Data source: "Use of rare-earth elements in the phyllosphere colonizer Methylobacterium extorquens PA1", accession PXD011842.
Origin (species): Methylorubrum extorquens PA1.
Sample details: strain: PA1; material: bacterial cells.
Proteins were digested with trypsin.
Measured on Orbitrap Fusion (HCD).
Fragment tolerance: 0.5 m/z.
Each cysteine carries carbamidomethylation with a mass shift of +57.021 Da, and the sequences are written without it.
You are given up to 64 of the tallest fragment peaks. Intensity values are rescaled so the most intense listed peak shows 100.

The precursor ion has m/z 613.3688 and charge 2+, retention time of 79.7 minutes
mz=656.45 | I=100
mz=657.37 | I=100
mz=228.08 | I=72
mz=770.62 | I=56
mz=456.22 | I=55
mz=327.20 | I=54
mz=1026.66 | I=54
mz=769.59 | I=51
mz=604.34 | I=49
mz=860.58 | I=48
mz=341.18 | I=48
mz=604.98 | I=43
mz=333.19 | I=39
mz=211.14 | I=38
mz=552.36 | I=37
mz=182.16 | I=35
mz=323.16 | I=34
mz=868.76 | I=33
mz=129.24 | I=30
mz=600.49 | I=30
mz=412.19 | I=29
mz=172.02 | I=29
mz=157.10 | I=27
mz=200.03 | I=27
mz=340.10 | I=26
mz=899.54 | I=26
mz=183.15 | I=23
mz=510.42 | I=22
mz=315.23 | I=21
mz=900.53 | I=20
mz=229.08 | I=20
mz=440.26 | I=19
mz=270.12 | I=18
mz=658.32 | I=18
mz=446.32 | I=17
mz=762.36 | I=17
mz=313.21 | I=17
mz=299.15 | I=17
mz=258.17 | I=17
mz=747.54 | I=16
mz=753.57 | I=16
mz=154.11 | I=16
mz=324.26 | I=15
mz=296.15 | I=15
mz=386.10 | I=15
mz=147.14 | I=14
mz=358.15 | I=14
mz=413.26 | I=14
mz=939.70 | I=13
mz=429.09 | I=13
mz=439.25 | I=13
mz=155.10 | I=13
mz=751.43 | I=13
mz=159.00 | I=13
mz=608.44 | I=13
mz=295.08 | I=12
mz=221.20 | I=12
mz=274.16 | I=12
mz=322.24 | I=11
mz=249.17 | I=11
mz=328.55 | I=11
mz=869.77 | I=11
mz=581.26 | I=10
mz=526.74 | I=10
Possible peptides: {"QASAVIPLLWK": "very strong"}
Modified residues: none
Chemical formula: C59H96N14O14
Error: +0.0 ppm
Matched intensity: 37%
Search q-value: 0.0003
From protein: NADH-quinone oxidoreductase subunit NuoE (nuoE, A0AAX3WI28)
Position in protein: 38-48
Taxon: Methylorubrum extorquens
Order taken from the database: Q1-A2, P7-L8
Peak annotations:
  147.14 y1
  333.19 y2
  446.32 y3
  656.45 y5
  769.59 y6
  868.76 y7
  939.70 y8
  1026.66 y9
  200.03 b2
  358.15 b4
  315.23 y2-H2O
  182.16 b2-H2O
  270.12 b3-NH3
  340.10 b4-H2O
  341.18 b4-NH3
  439.25 b5-H2O
  440.26 b5-NH3
  552.36 b6-H2O
  604.34 p-H2O^2
  159.00 immonium W
  869.77 y7 M+1